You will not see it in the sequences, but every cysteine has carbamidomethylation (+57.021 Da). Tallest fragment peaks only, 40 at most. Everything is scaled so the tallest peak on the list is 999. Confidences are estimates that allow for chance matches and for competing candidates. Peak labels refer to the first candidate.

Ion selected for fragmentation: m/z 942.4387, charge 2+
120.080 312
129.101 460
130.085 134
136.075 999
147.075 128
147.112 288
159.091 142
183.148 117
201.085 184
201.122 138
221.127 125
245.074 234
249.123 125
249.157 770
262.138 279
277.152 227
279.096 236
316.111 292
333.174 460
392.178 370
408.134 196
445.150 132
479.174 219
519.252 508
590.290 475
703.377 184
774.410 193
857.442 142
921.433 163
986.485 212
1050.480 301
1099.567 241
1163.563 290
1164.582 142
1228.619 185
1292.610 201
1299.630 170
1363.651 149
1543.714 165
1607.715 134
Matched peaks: y1 +K = 147.11 | y2 +D = 262.14 | y3 +A = 333.17 | y4 +W = 519.25 | y5 +A = 590.29 | y6 +L = 703.38 | y7 +A = 774.41 | y9 +EM(+15.99) = 1050.48 | y10 +L = 1163.56 | y11 +E = 1292.61 | y12 +A = 1363.65 | y14 +DE = 1607.72 | b2 +IY = 277.15 | b3 +D = 392.18 | y1-H2O = 129.10 | y1-NH3 = 130.09 | y8-CH4SO = 857.44 | y9-CH4SO = 986.49 | y10-CH4SO = 1099.57 | y11-CH4SO = 1228.62 | y14-CH4SO = 1543.71 | a2 = 249.16 | int. EA = 201.09 | int. DE = 245.07 | int. YD = 279.10 | int. DEA = 316.11 | int. YDE = 408.13 | int. DEAE = 445.15 | int. YDEA = 479.17 | imm Y = 136.08 | imm W = 159.09
Proposed sequence: IYDEAELEM(+15.99)ALAWADK - 0.99
Mods: oxidation on M9
Formula: C84H126N18O29S
Theoretical neutral mass: 1882.8659 Da
Explained intensity: 86%
Cleavages seen: 13 of 15
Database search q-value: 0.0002
Precursor neutral mass: 1882.863 Da
Stretches of unproven order: I1-Y2, E8-M9

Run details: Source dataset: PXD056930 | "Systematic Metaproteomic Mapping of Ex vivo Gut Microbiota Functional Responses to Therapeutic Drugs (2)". Sample details: organism: human gut metagenome; material: feces (ex vivo cultured gut microbiota). Protease: trypsin. Spectra were recorded on Orbitrap Exploris 480 using HCD fragmentation.